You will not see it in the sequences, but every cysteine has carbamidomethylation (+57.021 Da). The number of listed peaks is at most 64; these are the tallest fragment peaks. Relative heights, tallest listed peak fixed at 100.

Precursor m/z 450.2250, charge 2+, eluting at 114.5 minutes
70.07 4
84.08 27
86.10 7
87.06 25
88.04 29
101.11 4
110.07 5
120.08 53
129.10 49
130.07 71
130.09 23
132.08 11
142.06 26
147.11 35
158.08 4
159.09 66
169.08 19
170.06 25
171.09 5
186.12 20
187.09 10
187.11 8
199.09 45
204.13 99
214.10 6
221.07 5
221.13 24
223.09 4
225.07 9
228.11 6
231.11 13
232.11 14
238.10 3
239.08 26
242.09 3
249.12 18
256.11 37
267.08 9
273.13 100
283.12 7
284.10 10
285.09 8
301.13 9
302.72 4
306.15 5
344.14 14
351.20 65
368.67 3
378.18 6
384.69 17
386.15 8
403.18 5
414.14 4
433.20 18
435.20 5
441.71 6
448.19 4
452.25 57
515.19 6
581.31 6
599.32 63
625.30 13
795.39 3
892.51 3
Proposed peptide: NWFTFGK
How sure: confident, 99%
Mods: none
Chemical formula: C45H58N10O10
Monoisotopic mass: 898.4337 Da
Intensity explained: 63%
Bonds covered: 5 of 6
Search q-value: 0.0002
Protein match: Caveolin-1 (cav-1, Q94051)
Residues: 43-49
Protein's organism: Caenorhabditis elegans
Precursor neutral mass: 898.435 Da
Order not shown by the fragments: N1-W2
Peak assignments:
ion	m/z
immonium K-NH3	84.08
a1	87.06
immonium K	101.11
immonium F	120.08
y1-H2O	129.10
y1-NH3	130.09
y1	147.11
immonium W	159.09
y2-H2O	186.12
y2-NH3	187.11
y2	204.13
int FT-CO	221.13
int FT-H2O	231.11
int FT	249.12
a2	273.13
b2-H2O	283.12
b2-NH3	284.10
b2	301.13
y3	351.20
y6-NH3++	384.69
int WFT	435.20
prec-NH3++	441.71
b3	448.19
y4	452.25
y5-H2O	581.31
y5	599.32

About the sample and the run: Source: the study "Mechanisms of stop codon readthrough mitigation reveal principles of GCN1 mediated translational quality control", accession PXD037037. Species in the dataset: Caenorhabditis elegans and Homo sapiens. Proteins were digested with trypsin. Instrument: Q Exactive HF; fragmentation: HCD.